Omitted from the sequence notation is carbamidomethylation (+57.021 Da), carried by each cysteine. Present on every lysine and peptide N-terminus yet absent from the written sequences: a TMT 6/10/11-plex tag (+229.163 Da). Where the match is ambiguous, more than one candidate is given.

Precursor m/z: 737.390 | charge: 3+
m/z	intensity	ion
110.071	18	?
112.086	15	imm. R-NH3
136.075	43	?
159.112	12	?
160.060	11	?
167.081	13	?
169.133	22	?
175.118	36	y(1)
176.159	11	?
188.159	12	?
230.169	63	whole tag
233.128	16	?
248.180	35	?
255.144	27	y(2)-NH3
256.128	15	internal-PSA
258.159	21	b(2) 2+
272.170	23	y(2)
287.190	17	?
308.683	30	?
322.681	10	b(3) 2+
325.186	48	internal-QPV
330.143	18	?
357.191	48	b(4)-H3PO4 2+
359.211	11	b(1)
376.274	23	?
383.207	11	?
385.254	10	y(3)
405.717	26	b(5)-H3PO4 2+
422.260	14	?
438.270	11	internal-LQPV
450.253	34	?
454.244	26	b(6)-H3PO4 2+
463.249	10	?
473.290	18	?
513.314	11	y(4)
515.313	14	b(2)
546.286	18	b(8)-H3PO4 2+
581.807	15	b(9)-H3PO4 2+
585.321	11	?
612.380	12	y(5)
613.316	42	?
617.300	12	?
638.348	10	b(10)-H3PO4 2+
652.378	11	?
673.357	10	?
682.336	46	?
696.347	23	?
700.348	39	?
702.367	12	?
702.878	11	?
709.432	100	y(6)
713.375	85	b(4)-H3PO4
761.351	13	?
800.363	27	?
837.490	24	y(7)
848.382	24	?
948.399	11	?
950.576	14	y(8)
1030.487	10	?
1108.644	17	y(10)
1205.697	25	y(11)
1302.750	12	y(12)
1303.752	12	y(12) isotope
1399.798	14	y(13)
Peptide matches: {"ERES[Phospho]PPPSALQPVQLPR": 0.99}
Backbone bonds with an ion: 15 of 16

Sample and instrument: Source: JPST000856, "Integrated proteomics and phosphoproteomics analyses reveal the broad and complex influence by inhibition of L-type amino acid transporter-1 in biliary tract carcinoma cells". The sample under study is from Homo sapiens. The sample: strain: KKU-213; material: biliary tract cancer cells; extract: IMAC phosphopeptide enrichment. The enzyme used for digestion was trypsin. Tandem mass spectra were obtained on Q Exactive.